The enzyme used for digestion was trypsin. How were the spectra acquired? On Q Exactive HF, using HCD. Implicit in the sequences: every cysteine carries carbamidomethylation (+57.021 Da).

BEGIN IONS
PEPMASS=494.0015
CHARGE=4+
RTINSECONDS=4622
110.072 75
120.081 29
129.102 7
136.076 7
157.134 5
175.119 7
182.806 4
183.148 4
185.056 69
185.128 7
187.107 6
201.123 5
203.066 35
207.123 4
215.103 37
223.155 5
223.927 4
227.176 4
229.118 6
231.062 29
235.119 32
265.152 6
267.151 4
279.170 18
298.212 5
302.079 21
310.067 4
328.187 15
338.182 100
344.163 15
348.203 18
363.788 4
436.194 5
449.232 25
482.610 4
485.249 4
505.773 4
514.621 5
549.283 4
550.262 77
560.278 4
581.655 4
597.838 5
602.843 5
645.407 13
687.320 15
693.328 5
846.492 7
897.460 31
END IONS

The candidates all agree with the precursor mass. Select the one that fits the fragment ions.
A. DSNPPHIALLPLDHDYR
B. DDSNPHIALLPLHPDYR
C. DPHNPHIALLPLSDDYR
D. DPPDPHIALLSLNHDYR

Best fit: B

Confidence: 99%
Peak labels:
| m/z | ion |
|---|---|
| 110.072 | imm. H |
| 136.076 | imm. Y |
| 157.134 | int IA-CO |
| 175.119 | y1 |
| 185.128 | int IA |
| 203.066 | a2 |
| 207.123 | int PH-CO |
| 227.176 | int LL |
| 231.062 | b2 |
| 235.119 | int PH |
| 298.212 | int IAL |
| 338.182 | y2 |
| 344.163 | y5++ |
| 348.203 | int PHI |
| 436.194 | int SNPH |
| 449.232 | y7++ |
| 505.773 | y8++ |
| 514.621 | y13+++ |
| 550.262 | y4 |
| 560.278 | int PLHPD |
| 581.655 | y15+++ |
| 597.838 | y10++ |
| 645.407 | int PHIALL |
| 687.320 | y5 |
| 897.460 | y7 |